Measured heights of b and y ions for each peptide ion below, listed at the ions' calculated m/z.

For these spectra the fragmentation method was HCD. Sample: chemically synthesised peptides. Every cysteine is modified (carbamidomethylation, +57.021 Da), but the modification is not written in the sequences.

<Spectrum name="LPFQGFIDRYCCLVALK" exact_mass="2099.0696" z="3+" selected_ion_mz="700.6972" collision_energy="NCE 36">
<masses>147.113 211.144 260.197 331.234 358.213 430.302 486.271 543.293 543.386 591.810 705.865 779.352 807.910 863.448 871.939 945.474 994.000 1182.612</masses>
<heights>100 44 73 70 12 13 5 4 3 5 4 38 61 32 42 39 10 5</heights>
<assignment>"y_1" "b_2" "y_2" "y_3" "b_3" "y_4" "b_4" "b_5" "y_5" "y_9++" "y_11++" "b_12++" "y_13++" "y_7" "y_14++" "y_15++" "y_16++" "y_9"</assignment>
</Spectrum>

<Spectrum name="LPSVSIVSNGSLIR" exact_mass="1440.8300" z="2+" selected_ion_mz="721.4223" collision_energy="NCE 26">
<masses>175.119 211.144 288.203 298.176 397.245 401.287 484.277 488.319 523.304 545.341 597.361 616.354 659.383 664.880 696.429 746.416 783.461 845.484 897.504 958.568 1041.557 1045.600 1144.668 1154.642 1231.700 1267.726 1328.753</masses>
<heights>10 16 4 17 23 3 22 3 1 9 15 3 16 100 14 71 3 83 2 31 1 88 16 2 37 2 4</heights>
<assignment>"y_1" "b_2" "y_2" "b_3" "b_4" "y_3" "b_5" "y_4" "y_10++" "y_5" "b_6" "y_12++" "y_6" "y_13++" "b_7" "y_7" "b_8" "y_8" "b_9" "y_9" "b_11" "y_10" "y_11" "b_12" "y_12" "b_13" "y_13"</assignment>
</Spectrum>

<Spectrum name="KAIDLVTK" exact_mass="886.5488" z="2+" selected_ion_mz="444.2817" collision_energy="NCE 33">
<masses>147.113 200.139 248.160 313.223 347.229 428.250 460.313 541.334 575.340 640.403 688.424 741.451 759.461</masses>
<heights>68 13 100 11 32 21 30 32 32 17 55 11 89</heights>
<assignment>"y_1" "b_2" "y_2" "b_3" "y_3" "b_4" "y_4" "b_5" "y_5" "b_6" "y_6" "b_7" "y_7"</assignment>
</Spectrum>

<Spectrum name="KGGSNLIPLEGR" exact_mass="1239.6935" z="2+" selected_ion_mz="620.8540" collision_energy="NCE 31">
<masses>175.119 186.124 232.140 330.177 361.183 444.220 474.267 557.304 571.320 670.388 684.404 797.488 911.531 998.563 1009.568 1055.584 1112.606</masses>
<heights>6 2 23 2 1 2 2 11 100 24 28 12 7 7 7 13 43</heights>
<assignment>"y_1" "b_2" "y_2" "b_4" "y_3" "b_5" "y_4" "b_6" "y_5" "b_7" "y_6" "y_7" "y_8" "y_9" "b_10" "y_10" "y_11"</assignment>
</Spectrum>

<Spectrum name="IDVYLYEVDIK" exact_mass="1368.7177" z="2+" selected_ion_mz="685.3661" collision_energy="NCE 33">
<masses>147.113 229.118 260.197 328.187 375.224 474.292 491.250 603.335 604.334 766.398 767.397 879.482 896.440 1042.546 1141.614 1256.641</masses>
<heights>14 100 36 51 27 28 24 25 9 84 27 74 5 73 27 24</heights>
<assignment>"y_1" "b_2" "y_2" "b_3" "y_3" "y_4" "b_4" "y_5" "b_5" "y_6" "b_6" "y_7" "b_7" "y_8" "y_9" "y_10"</assignment>
</Spectrum>

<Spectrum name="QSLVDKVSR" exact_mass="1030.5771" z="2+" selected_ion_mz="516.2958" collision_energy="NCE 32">
<masses>175.119 216.098 245.161 262.151 302.674 329.182 352.208 361.219 408.751 428.250 452.267 489.314 543.277 604.341 703.410 816.494 903.526</masses>
<heights>12 17 4 18 5 13 16 23 19 1 19 63 1 100 59 41 18</heights>
<assignment>"y_1" "b_2" "y_4++" "y_2" "y_5++" "b_3" "y_6++" "y_3" "y_7++" "b_4" "y_8++" "y_4" "b_5" "y_5" "y_6" "y_7" "y_8"</assignment>
</Spectrum>

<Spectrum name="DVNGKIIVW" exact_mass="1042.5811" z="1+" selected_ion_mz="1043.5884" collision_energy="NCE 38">
<masses>205.097 215.103 329.146 386.167 514.262 627.346 740.430</masses>
<heights>8 52 32 47 29 100 24</heights>
<assignment>"y_1" "b_2" "b_3" "b_4" "b_5" "b_6" "b_7"</assignment>
</Spectrum>

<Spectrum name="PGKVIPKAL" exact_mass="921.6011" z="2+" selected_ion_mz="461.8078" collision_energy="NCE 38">
<masses>132.102 155.081 203.139 283.176 331.234 360.742 382.245 396.261 428.287 495.329 541.371 592.382 640.439 825.556</masses>
<heights>54 24 35 55 22 10 93 21 100 55 16 5 4 7</heights>
<assignment>"y_1" "b_2" "y_2" "b_3" "y_3" "b_7++" "b_4" "b_8++" "y_4" "b_5" "y_5" "b_6" "y_6" "y_8"</assignment>
</Spectrum>

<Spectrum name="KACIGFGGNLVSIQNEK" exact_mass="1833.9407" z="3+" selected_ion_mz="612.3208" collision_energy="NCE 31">
<masses>147.113 200.139 276.155 316.174 360.170 367.686 390.198 409.224 453.219 473.254 509.761 518.257 530.276 631.341 659.353 677.344 718.373 734.365 791.387 817.441 905.430 930.525 1018.514 1117.582</masses>
<heights>2 3 2 2 2 2 12 2 5 7 13 15 5 15 1 9 100 5 9 40 51 3 24 1</heights>
<assignment>"y_1" "b_2" "y_2" "y_5++" "b_3" "b_7++" "y_3" "y_7++" "b_9++" "b_4" "b_10++" "y_4" "b_5" "y_5" "b_13++" "b_6" "y_6" "b_7" "b_8" "y_7" "b_9" "y_8" "b_10" "b_11"</assignment>
</Spectrum>

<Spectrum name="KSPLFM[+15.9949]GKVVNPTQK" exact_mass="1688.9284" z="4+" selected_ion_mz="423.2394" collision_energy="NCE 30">
<masses>147.113 157.097 216.134 237.140 275.171 313.187 376.219 422.229 426.271 453.249 457.277 473.272 485.788 502.784 552.318 559.305 573.340 587.315 609.339 632.840 686.383 720.375 777.396 785.452 905.491 970.568</masses>
<heights>85 7 20 73 24 22 41 2 63 7 7 100 15 37 15 32 34 17 2 5 12 5 7 17 5 2</heights>
<assignment>"y_1" "b_3++" "b_2" "y_4++" "y_2" "b_3" "y_3" "y_11+++" "b_4" "b_8++" "y_8++" "y_4" "y_9++" "b_9++" "b_10++" "y_10++" "b_5" "y_5" "b_11++" "y_11++" "y_6" "b_6" "b_7" "y_7" "b_8" "y_9"</assignment>
</Spectrum>

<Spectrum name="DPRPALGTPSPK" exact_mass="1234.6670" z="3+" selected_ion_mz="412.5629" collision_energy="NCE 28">
<masses>147.113 214.629 233.624 244.166 265.153 269.143 325.685 331.198 354.195 369.188 404.719 428.250 434.250 512.301 529.298 537.278 560.827 586.320 650.362 699.404 707.383 808.431</masses>
<heights>9 42 9 77 6 18 6 21 11 26 3 100 3 8 17 79 6 74 9 8 20 2</heights>
<assignment>"y_1" "y_4++" "b_4++" "y_2" "y_5++" "b_5++" "b_6++" "y_3" "b_7++" "b_3" "b_8++" "y_4" "y_9++" "y_10++" "y_5" "b_5" "y_11++" "y_6" "b_6" "y_7" "b_7" "b_8"</assignment>
</Spectrum>

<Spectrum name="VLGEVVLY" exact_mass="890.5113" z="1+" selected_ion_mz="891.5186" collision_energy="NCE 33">
<masses>182.081 213.160 270.181 295.165 399.224 498.292 597.361 710.445</masses>
<heights>2 34 16 11 100 91 21 3</heights>
<assignment>"y_1" "b_2" "b_3" "y_2" "b_4" "b_5" "b_6" "b_7"</assignment>
</Spectrum>

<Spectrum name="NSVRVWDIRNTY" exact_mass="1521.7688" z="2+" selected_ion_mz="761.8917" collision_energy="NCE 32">
<masses>182.081 202.082 283.129 301.151 457.252 556.320 563.809 620.831 661.354 666.357 671.355 742.399 781.384 857.426 967.463 970.510 1066.532</masses>
<heights>2 6 3 3 6 2 8 3 2 95 3 4 5 100 10 5 9</heights>
<assignment>"y_1" "b_2" "y_2" "b_3" "b_4" "b_5" "b_9++" "b_10++" "y_10++" "y_5" "b_11++" "b_6" "y_6" "b_7" "y_7" "b_8" "y_8"</assignment>
</Spectrum>

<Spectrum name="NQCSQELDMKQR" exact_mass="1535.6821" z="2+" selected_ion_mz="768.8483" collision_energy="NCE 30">
<masses>175.119 243.109 303.178 403.139 431.272 490.171 524.266 562.313 618.230 647.798 677.340 711.827 747.273 790.424 919.467 975.384 1047.525 1134.557 1294.588</masses>
<heights>31 72 35 32 20 4 6 67 4 45 47 18 6 50 57 4 41 98 100</heights>
<assignment>"y_1" "b_2" "y_2" "b_3" "y_3" "b_4" "y_8++" "y_4" "b_5" "y_10++" "y_5" "y_11++" "b_6" "y_6" "y_7" "b_8" "y_8" "y_9" "y_10"</assignment>
</Spectrum>